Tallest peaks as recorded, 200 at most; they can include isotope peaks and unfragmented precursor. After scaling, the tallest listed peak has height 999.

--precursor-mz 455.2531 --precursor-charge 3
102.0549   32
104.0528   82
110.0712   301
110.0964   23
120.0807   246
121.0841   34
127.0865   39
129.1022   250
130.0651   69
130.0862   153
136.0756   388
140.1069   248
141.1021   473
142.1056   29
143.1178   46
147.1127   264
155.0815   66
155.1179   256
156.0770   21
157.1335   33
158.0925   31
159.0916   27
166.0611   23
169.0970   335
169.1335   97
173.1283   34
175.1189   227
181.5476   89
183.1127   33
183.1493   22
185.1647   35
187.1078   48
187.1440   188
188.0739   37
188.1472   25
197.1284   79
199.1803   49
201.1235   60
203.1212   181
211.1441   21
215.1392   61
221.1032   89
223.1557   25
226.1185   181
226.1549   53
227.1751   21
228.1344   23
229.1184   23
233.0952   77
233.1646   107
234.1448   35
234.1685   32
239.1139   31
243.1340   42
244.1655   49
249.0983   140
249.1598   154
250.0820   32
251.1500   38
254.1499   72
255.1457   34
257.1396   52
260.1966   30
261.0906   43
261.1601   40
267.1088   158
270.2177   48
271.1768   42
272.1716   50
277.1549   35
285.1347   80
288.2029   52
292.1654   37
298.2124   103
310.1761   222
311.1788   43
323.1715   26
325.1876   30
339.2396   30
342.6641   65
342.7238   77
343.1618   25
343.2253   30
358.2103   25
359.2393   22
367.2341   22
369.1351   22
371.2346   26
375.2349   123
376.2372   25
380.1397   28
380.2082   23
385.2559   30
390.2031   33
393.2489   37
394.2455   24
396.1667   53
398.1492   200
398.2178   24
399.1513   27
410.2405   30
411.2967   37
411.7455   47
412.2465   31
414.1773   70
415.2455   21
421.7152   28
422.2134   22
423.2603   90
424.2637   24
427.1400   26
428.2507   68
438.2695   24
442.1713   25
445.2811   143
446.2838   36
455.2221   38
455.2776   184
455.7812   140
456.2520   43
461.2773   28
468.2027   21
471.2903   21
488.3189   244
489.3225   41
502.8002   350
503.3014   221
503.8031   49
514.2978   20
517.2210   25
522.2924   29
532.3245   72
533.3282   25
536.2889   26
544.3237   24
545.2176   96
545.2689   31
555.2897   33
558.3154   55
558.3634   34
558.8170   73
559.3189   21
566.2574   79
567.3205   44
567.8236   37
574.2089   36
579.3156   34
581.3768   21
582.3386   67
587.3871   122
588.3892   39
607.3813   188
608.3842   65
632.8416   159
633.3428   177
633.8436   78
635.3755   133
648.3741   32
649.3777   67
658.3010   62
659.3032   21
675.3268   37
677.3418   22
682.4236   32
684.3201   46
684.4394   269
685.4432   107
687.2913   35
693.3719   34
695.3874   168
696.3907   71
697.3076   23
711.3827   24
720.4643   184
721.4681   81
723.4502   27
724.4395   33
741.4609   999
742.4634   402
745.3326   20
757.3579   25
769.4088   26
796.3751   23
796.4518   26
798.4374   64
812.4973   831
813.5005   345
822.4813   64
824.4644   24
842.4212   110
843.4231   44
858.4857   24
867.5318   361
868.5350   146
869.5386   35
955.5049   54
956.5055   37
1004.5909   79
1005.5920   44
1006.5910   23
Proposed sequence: VMEHFIK[Propionyl]LYK (0.90)
Modifications: propionylation on K7
Molecular formula: C66H102N14O15S
Backbone bonds with an ion: 9 of 9
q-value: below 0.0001
Source protein: Endoplasmic reticulum chaperone BiP (HSPA5, P11021)
Residues the ladder does not order: none
Annotated peaks: y1 at 147.1127 | y2 at 310.1761 | y3 at 423.2603 | y4 at 607.3813 | y5 at 720.4643 | y6 at 867.5318 | y7 at 1004.5909 | y7++ at 502.8002 | y8++ at 567.3205 | y9++ at 632.8416 | y1-H2O at 129.1022 | y1-NH3 at 130.0862 | y2-H2O at 292.1654 | y8-H2O++ at 558.3154 | a2 at 203.1212 | internal MEH-H2O at 380.1397 | internal EHF-H2O at 396.1667 | internal MEH at 398.1492 | internal HFI at 398.2178 | internal IK[Propionyl]L at 411.2967 | internal EHF at 414.1773 | internal FIK[Propionyl] at 445.2811 | internal K[Propionyl]LY at 461.2773 | internal MEHF at 545.2176 | internal FIK[Propionyl]L at 558.3634 | internal HFIK[Propionyl] at 582.3386 | imm. E at 102.0549 | imm. M at 104.0528 | imm. H at 110.0712 | imm. F at 120.0807 | imm. Y at 136.0756 | imm. F iso1 at 121.0841 | y2 iso1 at 311.1788 | internal MEH iso1 at 399.1513 | y3 iso1 at 424.2637 | internal FIK[Propionyl] iso1 at 446.2838 | y7++ iso1 at 503.3014 | y7++ iso2 at 503.8031 | y8-H2O++ iso1 at 558.8170 | y8-H2O++ iso2 at 559.3189 | y8++ iso1 at 567.8236 | y4 iso1 at 608.3842 | y9++ iso1 at 633.3428 | y9++ iso2 at 633.8436 | y5 iso1 at 721.4681 | y6 iso1 at 868.5350 | y6 iso2 at 869.5386 | y7 iso1 at 1005.5920 | y7 iso2 at 1006.5910

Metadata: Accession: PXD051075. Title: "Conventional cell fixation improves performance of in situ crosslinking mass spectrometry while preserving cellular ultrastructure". Species listed for the study: Escherichia coli and Homo sapiens. Experimental condition: strain: A549; material: cells; treatment: 4% formaldehyde fixation; dose: 1 mM labeling reagent; time: 30 min labeling; medium: Ham's F-12K with 10% FBS. Proteins were proteolysed with trypsin. For these measurements the instrument was Orbitrap Eclipse and fragmentation was done by HCD.